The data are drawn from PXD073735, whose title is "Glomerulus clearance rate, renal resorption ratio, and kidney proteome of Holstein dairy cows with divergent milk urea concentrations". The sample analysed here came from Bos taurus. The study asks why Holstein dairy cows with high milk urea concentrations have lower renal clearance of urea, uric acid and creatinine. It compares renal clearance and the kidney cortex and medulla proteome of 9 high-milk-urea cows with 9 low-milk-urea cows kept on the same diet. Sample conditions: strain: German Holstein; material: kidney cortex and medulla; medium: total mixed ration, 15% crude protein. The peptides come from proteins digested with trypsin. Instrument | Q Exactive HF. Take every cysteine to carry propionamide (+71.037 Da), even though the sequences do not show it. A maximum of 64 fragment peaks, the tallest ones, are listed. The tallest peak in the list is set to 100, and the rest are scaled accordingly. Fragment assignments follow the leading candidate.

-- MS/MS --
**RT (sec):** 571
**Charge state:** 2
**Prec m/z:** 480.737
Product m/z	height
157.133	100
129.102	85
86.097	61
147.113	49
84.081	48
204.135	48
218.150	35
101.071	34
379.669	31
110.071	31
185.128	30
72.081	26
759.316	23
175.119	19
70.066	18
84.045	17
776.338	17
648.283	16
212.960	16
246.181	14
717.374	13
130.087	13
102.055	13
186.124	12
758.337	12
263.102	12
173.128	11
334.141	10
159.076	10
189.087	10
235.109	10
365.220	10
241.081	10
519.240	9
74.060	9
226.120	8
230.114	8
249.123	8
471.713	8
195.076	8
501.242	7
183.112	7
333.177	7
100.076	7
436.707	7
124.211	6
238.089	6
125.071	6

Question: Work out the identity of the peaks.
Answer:
147.113: y1
519.240: y4
648.283: y5
776.338: y6
185.128: b2
129.102: y1-H2O
130.087: y1-NH3
758.337: y6-H2O
759.316: y6-NH3
379.669: y6-H2O 2+
436.707: y7-NH3 2+
157.133: a2
84.045: E-H2O immonium
84.081: K-NH3 immonium
86.097: L/I immonium
101.071: Q immonium
102.055: E immonium

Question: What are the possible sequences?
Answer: ALQEENEK (high)

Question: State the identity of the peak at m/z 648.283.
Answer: The m/z 648.283 peak is y5, meaning the last 5 residues (EENEK), charge 1+.

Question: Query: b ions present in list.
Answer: b2.